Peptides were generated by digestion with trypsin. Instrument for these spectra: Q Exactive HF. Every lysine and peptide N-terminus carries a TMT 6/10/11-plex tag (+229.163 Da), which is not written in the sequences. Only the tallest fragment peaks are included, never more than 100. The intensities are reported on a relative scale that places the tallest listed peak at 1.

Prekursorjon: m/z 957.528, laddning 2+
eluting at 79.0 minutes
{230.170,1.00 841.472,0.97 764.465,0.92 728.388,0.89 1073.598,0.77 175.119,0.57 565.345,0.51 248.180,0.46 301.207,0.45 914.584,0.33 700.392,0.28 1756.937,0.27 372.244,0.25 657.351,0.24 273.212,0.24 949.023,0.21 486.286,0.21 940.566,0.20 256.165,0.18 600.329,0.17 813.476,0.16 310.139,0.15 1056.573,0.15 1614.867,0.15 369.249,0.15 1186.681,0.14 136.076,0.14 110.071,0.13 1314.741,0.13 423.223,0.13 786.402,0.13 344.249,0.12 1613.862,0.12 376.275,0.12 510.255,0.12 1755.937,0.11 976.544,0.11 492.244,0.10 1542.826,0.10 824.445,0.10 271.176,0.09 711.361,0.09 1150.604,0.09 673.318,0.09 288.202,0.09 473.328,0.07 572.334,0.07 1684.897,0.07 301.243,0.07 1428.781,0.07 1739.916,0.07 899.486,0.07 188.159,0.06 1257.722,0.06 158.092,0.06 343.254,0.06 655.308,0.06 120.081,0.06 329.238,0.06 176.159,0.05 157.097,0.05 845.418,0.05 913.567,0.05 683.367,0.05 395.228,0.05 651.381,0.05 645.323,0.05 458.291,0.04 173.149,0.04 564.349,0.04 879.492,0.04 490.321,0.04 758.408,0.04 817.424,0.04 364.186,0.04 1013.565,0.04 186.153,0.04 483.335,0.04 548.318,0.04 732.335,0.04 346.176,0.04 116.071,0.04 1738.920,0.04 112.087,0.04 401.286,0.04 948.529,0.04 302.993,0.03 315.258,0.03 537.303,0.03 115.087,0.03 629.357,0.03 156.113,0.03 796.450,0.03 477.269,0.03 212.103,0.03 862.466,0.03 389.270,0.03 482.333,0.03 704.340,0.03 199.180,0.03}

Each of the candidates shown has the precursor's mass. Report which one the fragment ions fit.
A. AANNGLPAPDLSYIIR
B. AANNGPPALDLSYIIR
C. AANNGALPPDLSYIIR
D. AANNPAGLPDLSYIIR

AANNGALPPDLSYIIR, option C. Count of matched b and y ions: 20 for A, 19 for B, 25 for C and 17 for D.

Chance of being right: 99%
Assigned peaks: [(112.087, "immonium R-NH3"), (136.076, "immonium Y"), (158.092, "y1-NH3+"), (175.119, "y1+"), (230.170, "whole tag"), (271.176, "y2-NH3+"), (273.212, "a1+"), (288.202, "y2+"), (301.207, "b1+"), (310.139, "PPD internal"), (344.249, "a2+"), (346.176, "LSY-H2O internal"), (364.186, "LSY internal"), (372.244, "b2+"), (401.286, "y3+"), (423.223, "LPPD internal"), (458.291, "a3+"), (477.269, "LSYI internal"), (486.286, "b3+"), (510.255, "PPDLS internal"), (537.303, "y9++"), (564.349, "y4+"), (572.334, "a4+"), (600.329, "b4+"), (629.357, "y11++"), (651.381, "y5+"), (657.351, "b5+"), (673.318, "PPDLSY internal"), (700.392, "a6+"), (711.361, "b6-NH3+"), (728.388, "b6+"), (764.465, "y6+"), (813.476, "a7+"), (824.445, "b7-NH3+"), (841.472, "b7+"), (862.466, "y7-NH3+"), (879.492, "y7+"), (948.529, "prec-H2O++"), (949.023, "prec-NH3++"), (976.544, "y8+"), (1056.573, "y9-NH3+"), (1073.598, "y9+"), (1150.604, "b10+"), (1186.681, "y10+"), (1257.722, "y11+"), (1314.741, "y12+"), (1428.781, "y13+"), (1542.826, "y14+"), (1613.862, "y15+"), (1614.867, "y15+ isotope")]